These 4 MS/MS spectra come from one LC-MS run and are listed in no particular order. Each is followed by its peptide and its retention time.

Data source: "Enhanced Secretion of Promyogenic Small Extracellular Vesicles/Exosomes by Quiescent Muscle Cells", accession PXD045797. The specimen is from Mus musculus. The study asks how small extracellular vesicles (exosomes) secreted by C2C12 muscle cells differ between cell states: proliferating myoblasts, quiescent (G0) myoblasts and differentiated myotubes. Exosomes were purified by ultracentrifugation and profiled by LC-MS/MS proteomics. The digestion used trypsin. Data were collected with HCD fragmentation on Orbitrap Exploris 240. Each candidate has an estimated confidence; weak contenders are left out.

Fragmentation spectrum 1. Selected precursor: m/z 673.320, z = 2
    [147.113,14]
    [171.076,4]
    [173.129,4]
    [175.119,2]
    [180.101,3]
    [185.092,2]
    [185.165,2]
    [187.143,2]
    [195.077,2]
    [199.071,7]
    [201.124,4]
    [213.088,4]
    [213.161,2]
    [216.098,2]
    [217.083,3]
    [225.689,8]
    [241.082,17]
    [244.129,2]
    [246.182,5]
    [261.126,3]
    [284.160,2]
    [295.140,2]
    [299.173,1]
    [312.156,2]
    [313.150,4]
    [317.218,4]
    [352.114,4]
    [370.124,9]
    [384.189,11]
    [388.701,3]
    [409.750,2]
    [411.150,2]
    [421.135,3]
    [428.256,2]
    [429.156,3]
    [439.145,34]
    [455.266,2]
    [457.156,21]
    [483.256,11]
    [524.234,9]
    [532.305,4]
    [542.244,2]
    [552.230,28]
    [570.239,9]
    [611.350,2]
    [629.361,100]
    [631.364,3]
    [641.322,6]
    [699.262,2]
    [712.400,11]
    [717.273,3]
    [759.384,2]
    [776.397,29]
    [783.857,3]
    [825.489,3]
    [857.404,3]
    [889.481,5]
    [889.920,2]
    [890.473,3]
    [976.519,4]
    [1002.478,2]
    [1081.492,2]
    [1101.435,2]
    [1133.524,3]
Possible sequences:
- [-17.0265]-QEESLM[+15.9949]PSQAVK	confident
Fragment matches:
| m/z | ion |
|---|---|
| 147.113 | y1 |
| 173.129 | int. SL-CO |
| 185.092 | int. PS |
| 199.071 | int. ES-H2O |
| 201.124 | int. SL |
| 213.088 | a2 |
| 216.098 | int. SQ |
| 217.083 | int. ES |
| 241.082 | b2 |
| 246.182 | y2 |
| 261.126 | int. LM[+15.9949] |
| 295.140 | int. PSQ-H2O |
| 299.173 | int. QAV |
| 313.150 | int. PSQ |
| 317.218 | y3 |
| 352.114 | b3-H2O |
| 370.124 | b3 |
| 384.189 | int. PSQA |
| 388.701 | y7²⁺ |
| 439.145 | b4-H2O |
| 457.156 | b4 |
| 483.256 | int. PSQAV |
| 532.305 | y5 |
| 542.244 | a5 |
| 552.230 | b5-H2O |
| 570.239 | b5 |
| 611.350 | y6-H2O |
| 629.361 | y6 |
| 641.322 | precursor-CH4SO²⁺ |
| 699.262 | b6-H2O |
| 712.400 | y7-CH4SO |
| 717.273 | b6 |
| 776.397 | y7 |
| 889.481 | y8 |
| 976.519 | y9 |
RT (min): 19.5

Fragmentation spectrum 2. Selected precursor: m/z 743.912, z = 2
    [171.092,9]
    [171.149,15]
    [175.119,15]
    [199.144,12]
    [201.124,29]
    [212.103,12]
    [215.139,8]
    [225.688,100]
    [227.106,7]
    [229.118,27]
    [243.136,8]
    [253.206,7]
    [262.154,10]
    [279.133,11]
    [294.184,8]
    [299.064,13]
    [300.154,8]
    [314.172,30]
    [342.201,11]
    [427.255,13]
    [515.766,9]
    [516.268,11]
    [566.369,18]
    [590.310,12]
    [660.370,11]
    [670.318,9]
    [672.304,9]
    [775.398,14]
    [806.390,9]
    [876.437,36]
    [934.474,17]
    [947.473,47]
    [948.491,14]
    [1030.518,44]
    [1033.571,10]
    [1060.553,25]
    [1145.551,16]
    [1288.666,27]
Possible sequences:
- VVDLLATDADIVSR	confident
Fragment matches:
| m/z | ion |
|---|---|
| 171.149 | a2 |
| 175.119 | y1 |
| 199.144 | b2 |
| 262.154 | y2 |
| 300.154 | int. ADI |
| 314.172 | b3 |
| 342.201 | int. DLL |
| 427.255 | b4 |
| 660.370 | y6 |
| 775.398 | y7 |
| 876.437 | y8 |
| 947.473 | y9 |
| 1060.553 | y10 |
| 1288.666 | y12 |
RT (min): 28.1

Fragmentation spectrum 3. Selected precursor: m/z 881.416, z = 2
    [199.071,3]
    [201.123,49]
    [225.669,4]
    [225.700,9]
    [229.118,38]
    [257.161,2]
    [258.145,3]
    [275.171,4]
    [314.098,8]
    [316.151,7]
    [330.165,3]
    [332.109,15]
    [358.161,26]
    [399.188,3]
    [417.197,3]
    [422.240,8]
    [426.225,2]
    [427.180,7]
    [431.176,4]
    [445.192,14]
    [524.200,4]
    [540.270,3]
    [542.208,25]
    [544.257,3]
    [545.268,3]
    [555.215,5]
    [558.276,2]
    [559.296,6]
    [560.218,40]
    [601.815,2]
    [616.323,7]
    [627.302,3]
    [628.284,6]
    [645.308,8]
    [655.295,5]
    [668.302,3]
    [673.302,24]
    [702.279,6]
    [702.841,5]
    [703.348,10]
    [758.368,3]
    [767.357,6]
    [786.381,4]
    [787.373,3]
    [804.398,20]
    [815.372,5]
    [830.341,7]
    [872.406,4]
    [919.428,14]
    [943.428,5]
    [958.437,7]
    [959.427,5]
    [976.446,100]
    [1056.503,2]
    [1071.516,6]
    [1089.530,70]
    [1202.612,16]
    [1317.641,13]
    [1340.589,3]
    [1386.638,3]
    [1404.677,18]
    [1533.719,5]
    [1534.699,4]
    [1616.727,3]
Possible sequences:
- DLESDIIGDTSGHFQK	confident
Fragment matches:
| m/z | ion |
|---|---|
| 201.123 | a2 |
| 229.118 | b2 |
| 257.161 | y2-H2O |
| 258.145 | y2-NH3 |
| 275.171 | y2 |
| 314.098 | int. ESD-H2O |
| 316.151 | int. SDI |
| 330.165 | a3 |
| 332.109 | int. ESD |
| 358.161 | b3 |
| 417.197 | a4 |
| 422.240 | y3 |
| 427.180 | b4-H2O |
| 445.192 | b4 |
| 542.208 | b5-H2O |
| 545.268 | y10²⁺ |
| 559.296 | y4 |
| 560.218 | b5 |
| 601.815 | y11²⁺ |
| 616.323 | y5 |
| 645.308 | a6 |
| 655.295 | b6-H2O |
| 673.302 | b6 |
| 702.841 | y13²⁺ |
| 703.348 | y6 |
| 767.357 | y14²⁺ |
| 786.381 | b7 |
| 787.373 | y7-NH3 |
| 804.398 | y7 |
| 872.406 | precursor-H2O²⁺ |
| 919.428 | y8 |
| 958.437 | b9 |
| 959.427 | y9-NH3 |
| 976.446 | y9 |
| 1071.516 | y10-H2O |
| 1089.530 | y10 |
| 1202.612 | y11 |
| 1317.641 | y12 |
| 1340.589 | b13 |
| 1404.677 | y13 |
| 1533.719 | y14 |
RT (min): 26.4

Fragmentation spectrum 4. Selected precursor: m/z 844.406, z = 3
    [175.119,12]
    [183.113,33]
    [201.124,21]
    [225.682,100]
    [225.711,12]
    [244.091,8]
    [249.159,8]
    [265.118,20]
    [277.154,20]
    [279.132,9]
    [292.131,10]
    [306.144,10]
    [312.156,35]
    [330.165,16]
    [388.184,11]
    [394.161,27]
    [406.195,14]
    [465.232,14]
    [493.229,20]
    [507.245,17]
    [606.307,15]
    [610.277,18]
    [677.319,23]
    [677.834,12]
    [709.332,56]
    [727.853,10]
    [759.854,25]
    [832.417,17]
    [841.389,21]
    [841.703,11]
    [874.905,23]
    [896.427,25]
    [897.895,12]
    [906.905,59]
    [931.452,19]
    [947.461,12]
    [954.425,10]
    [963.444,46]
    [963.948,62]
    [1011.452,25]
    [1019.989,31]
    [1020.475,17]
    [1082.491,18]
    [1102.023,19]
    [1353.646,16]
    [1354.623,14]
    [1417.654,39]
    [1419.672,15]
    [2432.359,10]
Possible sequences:
- VTEYLIMYTPTHADGLEM[+15.9949]QFR	confident
Fragment matches:
| m/z | ion |
|---|---|
| 175.119 | y1 |
| 183.113 | b2-H2O |
| 201.124 | b2 |
| 244.091 | int. ADG |
| 249.159 | int. YL-CO |
| 265.118 | int. YT |
| 277.154 | int. YL |
| 312.156 | b3-H2O |
| 330.165 | b3 |
| 388.184 | int. EYL-H2O |
| 394.161 | int. TEY |
| 406.195 | int. EYL |
| 465.232 | a4 |
| 493.229 | b4 |
| 507.245 | int. TEYL |
| 606.307 | b5 |
| 610.277 | y10²⁺ |
| 709.332 | y12²⁺ |
| 727.853 | y13-CH4SO²⁺ |
| 759.854 | y13²⁺ |
| 832.417 | b7-H2O |
| 841.389 | y14²⁺ |
| 874.905 | y15-CH4SO²⁺ |
| 896.427 | y7 |
| 897.895 | y15-H2O²⁺ |
| 906.905 | y15²⁺ |
| 931.452 | y16-CH4SO²⁺ |
| 947.461 | y8-CH4SO |
| 963.444 | y16²⁺ |
| 963.948 | y16²⁺ iso1 |
| 1011.452 | y8 |
| 1019.989 | y17²⁺ |
| 1082.491 | y9 |
| 1353.646 | y12-CH4SO |
| 1417.654 | y12 |
RT (min): 28.2